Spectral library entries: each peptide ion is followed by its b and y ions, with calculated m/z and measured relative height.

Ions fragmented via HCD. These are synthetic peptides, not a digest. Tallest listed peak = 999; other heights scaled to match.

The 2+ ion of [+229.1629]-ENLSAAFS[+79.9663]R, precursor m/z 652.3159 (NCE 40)
<pre>
mz:744.409 int:999 <b5>
mz:673.372 int:899 <b4>
mz:473.256 int:829 <b2>
mz:815.446 int:779 <b6>
mz:359.213 int:649 <b1>
mz:586.340 int:599 <b3>
mz:175.119 int:519 <y1>
mz:316.134 int:90 <y5^2+>
mz:962.514 int:80 <b7>
</pre>

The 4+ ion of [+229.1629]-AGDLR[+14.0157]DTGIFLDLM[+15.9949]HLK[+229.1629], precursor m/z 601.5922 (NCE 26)
<pre>
mz:644.371 int:999 <y14^3+>
mz:473.256 int:480 <b3>
mz:759.412 int:250 <b12^2+>
mz:443.773 int:170 <y5^2+>
mz:376.276 int:130 <y1>
mz:586.340 int:130 <b4>
mz:645.356 int:130 <b10^2+>
mz:639.003 int:100 <b15^3+>
mz:313.713 int:90 <y3^2+>
mz:489.360 int:90 <y2>
mz:626.419 int:90 <y3>
mz:889.471 int:90 <b14^2+>
mz:815.954 int:70 <b13^2+>
mz:676.698 int:60 <b16^3+>
mz:387.231 int:50 <y4^2+>
mz:571.822 int:30 <b9^2+>
mz:701.898 int:20 <b11^2+>
mz:436.245 int:10 <b6^2+>
mz:631.362 int:10 <y8^2+>
mz:824.453 int:10 <y12^2+>
</pre>

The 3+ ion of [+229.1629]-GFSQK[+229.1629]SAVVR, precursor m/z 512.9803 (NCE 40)
<pre>
mz:175.119 int:999 <y1>
mz:582.843 int:356 <b7^2+>
mz:632.377 int:195 <b8^2+>
mz:547.324 int:184 <b6^2+>
mz:503.808 int:115 <b5^2+>
mz:681.911 int:115 <b9^2+>
mz:287.192 int:69 <b1>
mz:434.260 int:57 <b2>
mz:521.292 int:57 <b3>
mz:531.325 int:57 <y5>
mz:552.340 int:57 <y8^2+>
mz:274.187 int:46 <y2>
mz:444.293 int:46 <y4>
mz:649.351 int:46 <b4>
mz:625.875 int:34 <y9^2+>
mz:373.256 int:23 <y3>
mz:1093.641 int:23 <b6>
</pre>

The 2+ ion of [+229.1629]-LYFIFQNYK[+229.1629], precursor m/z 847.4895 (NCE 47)
<pre>
mz:343.254 int:999 <b1>
mz:506.318 int:919 <b2>
mz:653.382 int:609 <y3>
mz:376.276 int:240 <y1>
mz:539.339 int:150 <y2>
mz:766.470 int:140 <b4>
mz:781.441 int:30 <y4>
mz:928.509 int:30 <y5>
mz:913.539 int:20 <b5>
mz:1041.593 int:20 <y6>
</pre>

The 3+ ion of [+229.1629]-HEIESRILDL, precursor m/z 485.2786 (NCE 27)
<pre>
mz:661.867 int:999 <b9^2+>
mz:604.353 int:410 <b8^2+>
mz:496.272 int:390 <b2>
mz:845.473 int:360 <y7>
mz:716.430 int:210 <y6>
mz:247.129 int:180 <y2>
mz:248.639 int:180 <b2^2+>
mz:367.229 int:180 <b1>
mz:132.102 int:160 <y1>
mz:305.182 int:160 <b3^2+>
mz:369.703 int:130 <b4^2+>
mz:547.811 int:130 <b7^2+>
mz:491.269 int:80 <b6^2+>
mz:609.356 int:50 <b3>
mz:958.557 int:50 <y8>
mz:184.118 int:30 <b1^2+>
mz:479.782 int:20 <y8^2+>
mz:629.398 int:20 <y5>
mz:738.398 int:20 <b4>
mz:1087.599 int:10 <y9>
</pre>

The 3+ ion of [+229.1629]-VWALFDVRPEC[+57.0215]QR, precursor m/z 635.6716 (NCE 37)
<pre>
mz:472.740 int:999 <y7^2+>
mz:961.534 int:250 <b6>
mz:689.304 int:230 <y5>
mz:586.355 int:140 <b3>
mz:329.239 int:110 <b1>
mz:699.439 int:110 <b4>
mz:515.318 int:70 <b2>
mz:788.888 int:70 <y12^2+>
mz:175.119 int:60 <y1>
mz:463.208 int:50 <y3>
mz:345.155 int:40 <y5^2+>
mz:423.206 int:20 <y6^2+>
mz:608.856 int:20 <b8^2+>
mz:721.903 int:20 <b10^2+>
mz:846.508 int:20 <b5>
mz:944.473 int:20 <y7>
mz:592.251 int:10 <y4>
mz:660.330 int:10 <y10^2+>
mz:695.848 int:10 <y11^2+>
mz:865.948 int:10 <b12^2+>
</pre>

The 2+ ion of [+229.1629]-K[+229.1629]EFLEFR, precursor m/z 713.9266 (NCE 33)
<pre>
mz:322.187 int:999 <y2>
mz:175.119 int:500 <y1>
mz:1105.666 int:440 <b5>
mz:553.337 int:240 <b5^2+>
mz:716.471 int:150 <b2>
mz:711.382 int:140 <y5>
mz:626.871 int:130 <b6^2+>
mz:976.623 int:100 <b4>
mz:488.815 int:80 <b4^2+>
mz:587.428 int:80 <b1>
mz:863.539 int:70 <b3>
mz:840.425 int:60 <y6>
mz:451.230 int:40 <y3>
</pre>

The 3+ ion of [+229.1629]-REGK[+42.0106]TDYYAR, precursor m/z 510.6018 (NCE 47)
<pre>
mz:175.119 int:999 <y1>
mz:479.761 int:899 <b6^2+>
mz:572.335 int:490 <b3>
mz:409.219 int:230 <y3>
mz:246.156 int:210 <y2>
mz:193.639 int:120 <b1^2+>
mz:687.310 int:120 <y5>
mz:422.248 int:80 <b5^2+>
mz:788.357 int:70 <y6>
mz:958.516 int:70 <b6>
mz:371.724 int:40 <b4^2+>
mz:561.293 int:40 <b7^2+>
mz:386.271 int:30 <b1>
mz:258.161 int:20 <b2^2+>
mz:286.671 int:20 <b3^2+>
mz:515.314 int:20 <b2>
mz:678.343 int:20 <b9^2+>
mz:1015.484 int:20 <y8>
mz:742.441 int:10 <b4>
</pre>

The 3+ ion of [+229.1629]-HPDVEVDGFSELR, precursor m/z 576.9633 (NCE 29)
<pre>
mz:404.214 int:999 <b5^2+>
mz:823.394 int:729 <y7>
mz:290.158 int:619 <b3^2+>
mz:708.367 int:480 <y6>
mz:807.420 int:350 <b5>
mz:339.692 int:340 <b4^2+>
mz:367.229 int:340 <b1>
mz:922.463 int:290 <y8>
mz:579.309 int:240 <b3>
mz:504.278 int:210 <y4>
mz:511.261 int:190 <b7^2+>
mz:453.748 int:130 <b6^2+>
mz:678.377 int:130 <b4>
mz:1051.505 int:130 <y9>
mz:651.346 int:120 <y5>
mz:539.772 int:100 <b8^2+>
mz:288.203 int:90 <y2>
mz:175.119 int:60 <y1>
mz:417.246 int:40 <y3>
mz:681.830 int:40 <y12^2+>
mz:1150.574 int:40 <y10>
mz:906.488 int:30 <b6>
mz:1078.537 int:30 <b8>
mz:461.735 int:10 <y8^2+>
mz:1021.515 int:10 <b7>
</pre>

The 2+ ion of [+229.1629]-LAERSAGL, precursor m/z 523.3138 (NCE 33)
<pre>
mz:189.123 int:999 <y2>
mz:350.221 int:879 <b4^2+>
mz:703.373 int:799 <y7>
mz:543.334 int:599 <b3>
mz:503.294 int:539 <y5>
mz:343.254 int:529 <b1>
mz:393.737 int:410 <b5^2+>
mz:132.102 int:390 <y1>
mz:457.766 int:370 <b7^2+>
mz:414.291 int:310 <b2>
mz:429.256 int:230 <b6^2+>
mz:632.336 int:160 <y6>
mz:260.160 int:150 <y3>
mz:347.193 int:100 <y4>
</pre>

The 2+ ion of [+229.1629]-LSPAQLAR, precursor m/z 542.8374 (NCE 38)
<pre>
mz:175.119 int:999 <y1>
mz:726.435 int:689 <b5>
mz:742.421 int:519 <y7>
mz:430.286 int:410 <b2>
mz:343.254 int:390 <b1>
mz:655.389 int:350 <y6>
mz:598.376 int:330 <b4>
mz:839.519 int:250 <b6>
mz:910.556 int:160 <b7>
mz:246.156 int:50 <y2>
mz:359.240 int:50 <y3>
</pre>

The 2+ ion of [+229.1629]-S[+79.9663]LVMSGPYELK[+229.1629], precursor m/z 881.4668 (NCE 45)
<pre>
mz:376.276 int:999 <y1>
mz:489.360 int:569 <y2>
mz:397.169 int:450 <b1>
mz:618.402 int:240 <y3>
mz:609.321 int:140 <b3>
mz:878.518 int:130 <y5>
mz:935.540 int:120 <y6>
mz:1022.572 int:100 <y7>
mz:781.466 int:70 <y4>
mz:1153.612 int:60 <y8>
mz:510.253 int:40 <b2>
</pre>

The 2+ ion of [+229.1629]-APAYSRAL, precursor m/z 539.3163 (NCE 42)
<pre>
mz:301.207 int:999 <b1>
mz:469.297 int:709 <b3>
mz:777.425 int:559 <y7>
mz:632.361 int:320 <b4>
mz:438.250 int:280 <b6^2+>
mz:132.102 int:170 <y1>
mz:203.139 int:150 <y2>
mz:719.393 int:130 <b5>
mz:359.240 int:80 <y3>
mz:446.272 int:80 <y4>
mz:680.373 int:80 <y6>
mz:398.260 int:70 <b2>
mz:609.336 int:70 <y5>
mz:473.769 int:40 <b7^2+>
mz:389.216 int:30 <y7^2+>
</pre>

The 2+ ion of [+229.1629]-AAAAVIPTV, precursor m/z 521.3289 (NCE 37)
<pre>
mz:613.387 int:999 <b5>
mz:514.319 int:749 <b4>
mz:316.187 int:410 <y3>
mz:726.471 int:250 <b6>
mz:219.134 int:180 <y2>
mz:443.282 int:160 <b3>
mz:372.244 int:70 <b2>
mz:301.207 int:50 <b1>
mz:118.086 int:10 <y1>
mz:429.271 int:10 <y4>
</pre>